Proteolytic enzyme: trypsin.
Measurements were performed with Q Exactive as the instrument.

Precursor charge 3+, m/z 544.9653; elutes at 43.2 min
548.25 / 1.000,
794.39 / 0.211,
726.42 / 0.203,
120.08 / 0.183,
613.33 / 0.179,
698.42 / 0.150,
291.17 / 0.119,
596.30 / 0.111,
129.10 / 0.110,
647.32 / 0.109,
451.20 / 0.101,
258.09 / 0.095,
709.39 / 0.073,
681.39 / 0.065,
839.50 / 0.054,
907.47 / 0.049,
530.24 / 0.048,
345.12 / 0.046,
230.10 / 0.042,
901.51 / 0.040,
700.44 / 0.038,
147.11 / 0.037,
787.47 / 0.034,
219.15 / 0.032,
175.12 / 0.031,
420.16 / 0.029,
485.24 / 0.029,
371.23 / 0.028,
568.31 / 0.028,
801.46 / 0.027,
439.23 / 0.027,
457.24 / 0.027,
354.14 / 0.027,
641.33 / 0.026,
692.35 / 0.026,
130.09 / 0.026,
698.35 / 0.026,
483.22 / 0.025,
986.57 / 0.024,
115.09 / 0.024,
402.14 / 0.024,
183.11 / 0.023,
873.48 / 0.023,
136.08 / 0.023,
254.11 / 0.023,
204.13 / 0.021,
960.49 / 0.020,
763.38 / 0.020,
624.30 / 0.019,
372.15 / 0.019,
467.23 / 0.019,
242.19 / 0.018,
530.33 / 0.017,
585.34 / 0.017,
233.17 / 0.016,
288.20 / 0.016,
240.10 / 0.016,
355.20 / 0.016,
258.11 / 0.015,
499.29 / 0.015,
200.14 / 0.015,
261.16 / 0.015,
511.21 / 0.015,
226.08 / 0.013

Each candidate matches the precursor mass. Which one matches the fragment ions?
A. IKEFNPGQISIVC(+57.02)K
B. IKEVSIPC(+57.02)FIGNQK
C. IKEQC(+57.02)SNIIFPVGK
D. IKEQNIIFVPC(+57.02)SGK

D - IKEQNIIFVPC(+57.02)SGK.

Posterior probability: 99%
Marked peaks: y1 at 147.11, y2 at 204.13, y3 at 291.17, y4 at 451.20, y5 at 548.25, y6 at 647.32, y7 at 794.39, y8 at 907.47, b2 at 242.19, b3 at 371.23, b4 at 499.29, b5 at 613.33, b6 at 726.42, b7 at 839.50, b8 at 986.57, y1-H2O at 129.10, y1-NH3 at 130.09, y5-H2O at 530.24, b5-NH3 at 596.30, b6-NH3 at 709.39, b6-NH3^2 at 355.20, a5 at 585.34, a6 at 698.42, internal PC(+57.02)-CO at 230.10, internal IF-CO at 233.17, internal EQ-H2O at 240.10, internal PC(+57.02) at 258.09, internal EQ at 258.11, internal IF at 261.16, internal PC(+57.02)S at 345.12, internal EQN-H2O at 354.14, internal EQN at 372.15, internal PC(+57.02)SG at 402.14, internal EQNI at 485.24, Imm-F at 120.08